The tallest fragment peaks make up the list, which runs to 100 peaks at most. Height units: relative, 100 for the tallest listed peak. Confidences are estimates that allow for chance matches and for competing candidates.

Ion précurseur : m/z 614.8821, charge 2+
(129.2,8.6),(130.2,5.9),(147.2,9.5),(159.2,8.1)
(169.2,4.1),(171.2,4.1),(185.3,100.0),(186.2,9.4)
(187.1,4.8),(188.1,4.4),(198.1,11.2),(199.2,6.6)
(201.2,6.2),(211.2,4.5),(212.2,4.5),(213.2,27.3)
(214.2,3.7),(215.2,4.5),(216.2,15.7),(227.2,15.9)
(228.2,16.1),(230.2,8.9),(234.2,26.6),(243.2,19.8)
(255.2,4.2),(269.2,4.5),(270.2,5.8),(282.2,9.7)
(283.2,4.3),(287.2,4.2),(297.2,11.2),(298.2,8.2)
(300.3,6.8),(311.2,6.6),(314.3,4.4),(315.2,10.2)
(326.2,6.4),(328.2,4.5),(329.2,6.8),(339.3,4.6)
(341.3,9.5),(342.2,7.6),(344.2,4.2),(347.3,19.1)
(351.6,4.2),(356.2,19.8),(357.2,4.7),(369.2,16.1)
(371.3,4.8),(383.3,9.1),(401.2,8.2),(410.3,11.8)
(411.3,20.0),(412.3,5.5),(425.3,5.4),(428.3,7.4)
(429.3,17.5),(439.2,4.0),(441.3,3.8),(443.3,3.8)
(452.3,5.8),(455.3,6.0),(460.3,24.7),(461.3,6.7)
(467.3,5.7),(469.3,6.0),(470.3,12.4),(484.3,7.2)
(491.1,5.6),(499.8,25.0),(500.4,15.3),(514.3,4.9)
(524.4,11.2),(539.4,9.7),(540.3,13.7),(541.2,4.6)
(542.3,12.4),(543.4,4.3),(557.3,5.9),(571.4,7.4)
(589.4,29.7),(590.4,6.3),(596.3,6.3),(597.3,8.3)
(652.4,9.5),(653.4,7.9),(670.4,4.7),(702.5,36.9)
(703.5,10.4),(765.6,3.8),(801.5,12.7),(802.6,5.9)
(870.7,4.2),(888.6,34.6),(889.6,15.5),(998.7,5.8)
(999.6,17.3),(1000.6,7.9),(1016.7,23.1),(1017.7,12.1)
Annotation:
y(1) +K 147.2
y(2) +S 234.2
y(3) +L 347.3
y(4) +L 460.3
y(5) +E 589.4
y(6) +I 702.5
y(7) +V 801.5
y(7)^2+ 401.2
y(8) +S 888.6
y(9) +Q 1016.7
b(2) +LV 213.2
b(3) +Q 341.3
b(4) +S 428.3
y(1)-H2O 129.2
y(2)-H2O 216.2
y(5)-H2O 571.4
y(8)-H2O 870.7
y(9)-H2O 998.7
y(9)-NH3 999.6
b(4)-H2O 410.3
b(4)-NH3 411.3
a(2) 185.3
b(4)-NH3 iso1 412.3
y(4) iso1 461.3
y(5) iso1 590.4
y(6) iso1 703.5
y(7) iso1 802.6
y(8) iso1 889.6
y(9)-NH3 iso1 1000.6
y(9) iso1 1017.7
Putative peptide: LVQSVIELLSK
Assignment confidence: almost certain
Not ruled out: none
Modified residues: none; Formula: C56H101N13O17; Theoretical neutral mass: 1227.7438 Da; Explained intensity: 49%; Bonds covered: 9 of 10; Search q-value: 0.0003; Protein: Uncharacterized protein (Tb08.10K10.250, Q57YT8); Location: 808-818; Taxon: Trypanosoma brucei

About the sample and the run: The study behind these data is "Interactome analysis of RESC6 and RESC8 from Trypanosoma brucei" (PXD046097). This sample is of Trypanosoma brucei origin. The sample: strain: procyclic form 29-13; material: mitochondrial extract; extract: streptavidin pulldown of biotinylated proteins; genotype: RESC6-TurboID, RESC14 RNAi. Proteolysis was carried out with trypsin. Spectra were recorded on Orbitrap Fusion Lumos using HCD fragmentation. MS2 resolution: low (0.5 m/z tolerance).